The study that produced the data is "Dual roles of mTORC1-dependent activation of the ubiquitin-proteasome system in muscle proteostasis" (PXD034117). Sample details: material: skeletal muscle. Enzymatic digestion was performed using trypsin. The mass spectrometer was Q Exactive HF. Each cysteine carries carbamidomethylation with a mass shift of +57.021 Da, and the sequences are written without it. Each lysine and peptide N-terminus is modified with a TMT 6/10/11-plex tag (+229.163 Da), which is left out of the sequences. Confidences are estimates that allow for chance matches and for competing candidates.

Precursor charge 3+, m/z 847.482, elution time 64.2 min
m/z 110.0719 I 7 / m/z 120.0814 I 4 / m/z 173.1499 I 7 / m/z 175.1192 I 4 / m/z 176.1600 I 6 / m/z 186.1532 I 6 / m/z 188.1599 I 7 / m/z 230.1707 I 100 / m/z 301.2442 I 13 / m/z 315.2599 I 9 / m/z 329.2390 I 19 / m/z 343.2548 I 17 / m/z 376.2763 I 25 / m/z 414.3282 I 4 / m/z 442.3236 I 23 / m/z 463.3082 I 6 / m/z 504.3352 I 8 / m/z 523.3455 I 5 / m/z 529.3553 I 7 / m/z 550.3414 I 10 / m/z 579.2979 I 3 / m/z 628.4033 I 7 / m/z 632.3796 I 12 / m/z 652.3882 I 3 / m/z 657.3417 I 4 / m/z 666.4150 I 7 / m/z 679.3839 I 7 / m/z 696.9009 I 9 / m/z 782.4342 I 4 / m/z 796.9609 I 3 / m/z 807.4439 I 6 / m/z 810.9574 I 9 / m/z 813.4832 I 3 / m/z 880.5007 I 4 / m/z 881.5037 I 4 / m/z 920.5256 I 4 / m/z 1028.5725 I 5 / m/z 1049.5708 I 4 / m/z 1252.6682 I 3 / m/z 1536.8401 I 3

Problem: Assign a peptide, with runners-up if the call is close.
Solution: VLWYKDEVEIQESSK [99%]

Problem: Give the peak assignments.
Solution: 376.2763 = y1, 463.3082 = y2, 550.3414 = y3, 679.3839 = y4, 807.4439 = y5, 920.5256 = y6, 1049.5708 = y7, 329.2390 = b1, 442.3236 = b2, 628.4033 = b3, 632.3796 = b6^2+, 696.9009 = b7^2+, 810.9574 = b9^2+, 301.2442 = a1, 414.3282 = a2, 230.1707 = cleaved tag
Probable co-eluting peptide: LVSHFVEEFK, 2+, precursor 846.99. Ions: 523.3455 = y2, 529.3553 = b3, 652.3882 = y3, 666.4150 = b4, 813.4832 = b5, 880.5007 = y5